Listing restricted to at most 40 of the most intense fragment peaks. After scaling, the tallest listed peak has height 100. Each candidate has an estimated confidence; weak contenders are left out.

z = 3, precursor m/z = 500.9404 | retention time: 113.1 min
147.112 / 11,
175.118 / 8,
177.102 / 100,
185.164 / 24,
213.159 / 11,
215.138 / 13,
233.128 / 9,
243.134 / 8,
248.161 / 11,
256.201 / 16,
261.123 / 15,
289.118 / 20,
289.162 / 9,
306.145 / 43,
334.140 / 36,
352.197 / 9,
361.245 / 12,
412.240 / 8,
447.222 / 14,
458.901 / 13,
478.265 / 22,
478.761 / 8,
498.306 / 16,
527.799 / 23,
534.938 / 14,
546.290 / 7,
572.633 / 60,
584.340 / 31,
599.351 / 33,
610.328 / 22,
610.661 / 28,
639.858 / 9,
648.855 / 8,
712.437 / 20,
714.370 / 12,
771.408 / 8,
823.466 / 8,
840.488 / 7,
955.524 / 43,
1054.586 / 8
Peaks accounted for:
y1 +K: 147.112
y2 +T: 248.161
y3 +L: 361.245
y4 +H: 498.306
y5 +T: 599.351
y6 +L: 712.437
y7 +Q: 840.488
y8 +D: 955.524
y8^2+: 478.265
y9 +V: 1054.586
y9^2+: 527.799
y10^2+ +L: 584.340
y11^2+ +E: 648.855
b2 +[Carbamidomethyl]-FE: 334.140
b3 +L: 447.222
b4 +V: 546.290
y7-NH3: 823.466
y7-NH3^2+: 412.240
y11-H2O^2+: 639.858
a1: 177.102
a2: 306.145
internal-LV-CO: 185.164
internal-LV: 213.159
internal-LT: 215.138
internal-EL: 243.134
internal-LTH: 352.197
Proposed sequence: [Carbamidomethyl]-FELVDQLTHLTK
ID confidence: likely
Alternative assignments: FE[Carbamidomethyl]LVDQLTHLTK (unlikely)
Same sequence; the site is what is uncertain.
Observed mass: 1499.799 Da

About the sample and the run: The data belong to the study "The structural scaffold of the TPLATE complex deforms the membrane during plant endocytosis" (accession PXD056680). Taxonomy: Arabidopsis thaliana. Enzymatic digestion was performed using trypsin.